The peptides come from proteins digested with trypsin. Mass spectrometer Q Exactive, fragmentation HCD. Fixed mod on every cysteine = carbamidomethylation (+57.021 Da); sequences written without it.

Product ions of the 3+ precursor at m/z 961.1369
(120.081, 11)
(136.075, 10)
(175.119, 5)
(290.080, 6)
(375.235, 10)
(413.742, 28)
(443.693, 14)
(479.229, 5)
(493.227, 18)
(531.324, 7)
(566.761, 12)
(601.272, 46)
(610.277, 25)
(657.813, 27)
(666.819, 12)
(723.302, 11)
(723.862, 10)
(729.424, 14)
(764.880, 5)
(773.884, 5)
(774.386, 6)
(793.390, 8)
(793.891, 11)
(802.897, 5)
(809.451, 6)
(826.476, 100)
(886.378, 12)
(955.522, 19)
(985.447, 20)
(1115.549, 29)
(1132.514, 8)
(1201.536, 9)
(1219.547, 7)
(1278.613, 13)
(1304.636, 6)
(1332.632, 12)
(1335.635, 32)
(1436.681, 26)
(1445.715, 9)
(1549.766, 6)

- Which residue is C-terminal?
  Arginine (R).

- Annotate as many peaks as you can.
  120.081 imm. F, 136.075 imm. Y, 175.119 y1+, 290.080 internal CE, 375.235 y3+, 413.742 y8++, 443.693 b8++, 493.227 b9++, 531.324 y5+, 566.761 b10++, 601.272 b11-H2O++, 610.277 b11++, 657.813 b12-H2O++, 666.819 b12++, 729.424 y7+, 764.880 b14-H2O++, 773.884 b14++, 774.386 b14++ 13C, 793.390 b15-H2O++, 793.891 b15-H2O++ 13C, 809.451 y8-NH3+, 826.476 y8+, 886.378 b8+, 955.522 y9+, 985.447 b9+, 1115.549 y10+, 1132.514 b10+, 1201.536 b11-H2O+, 1219.547 b11+, 1278.613 y11+, 1304.636 a12+, 1332.632 b12+, 1335.635 y12+, 1436.681 y13+, 1445.715 b13+, 1549.766 y14+

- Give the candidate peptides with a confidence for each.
  ARHGGEDYVFSLLTGYCEPPTGVSLR (0.99)

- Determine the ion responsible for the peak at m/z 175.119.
  Peak at m/z 175.119, assigned y1+: the last residue (R), charge 1+.

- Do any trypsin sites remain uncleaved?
  The peptide has 1, after R2.

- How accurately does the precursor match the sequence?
  By calculation the m/z is 961.1361, which means an error of +0.8 ppm.

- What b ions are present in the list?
  b8, b9, b10, b11, b12, b13 and b14.